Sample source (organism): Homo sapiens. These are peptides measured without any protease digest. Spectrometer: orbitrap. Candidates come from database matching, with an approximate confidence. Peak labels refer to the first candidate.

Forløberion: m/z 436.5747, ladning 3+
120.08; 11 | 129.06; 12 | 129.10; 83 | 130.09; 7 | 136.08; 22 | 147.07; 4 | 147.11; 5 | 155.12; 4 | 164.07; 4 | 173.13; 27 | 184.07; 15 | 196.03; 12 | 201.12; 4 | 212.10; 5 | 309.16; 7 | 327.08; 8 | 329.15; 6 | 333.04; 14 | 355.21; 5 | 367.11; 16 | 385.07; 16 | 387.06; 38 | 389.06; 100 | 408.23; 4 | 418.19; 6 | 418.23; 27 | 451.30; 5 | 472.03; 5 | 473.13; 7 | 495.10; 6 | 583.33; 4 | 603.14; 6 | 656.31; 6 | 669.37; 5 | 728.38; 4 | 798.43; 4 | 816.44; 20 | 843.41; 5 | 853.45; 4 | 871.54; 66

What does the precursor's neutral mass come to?
Result 1306.702 Da; calc: (m/z − 1.00728) × 3.

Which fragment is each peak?
y1 147.11, y3 355.21, y6 669.37, y7 816.44, b2 201.12, y1-18 129.10, y1-17 130.09, y7-18 798.43, a2 173.13, immonium F 120.08, immonium Y 136.08

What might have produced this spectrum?
1) TVYKFAKDHAK	very high, 99%

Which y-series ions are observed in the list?
y1, y3, y6 and y7.

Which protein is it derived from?
DENN domain-containing protein 1A (DENND1A, Q8TEH3), residues 429 to 439.

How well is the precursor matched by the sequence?
The calculated m/z is 436.5751, so the error is -0.8 ppm.

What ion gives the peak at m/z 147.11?
Assignment for m/z 147.11: y1, i.e. the last residue (K), charge 1+.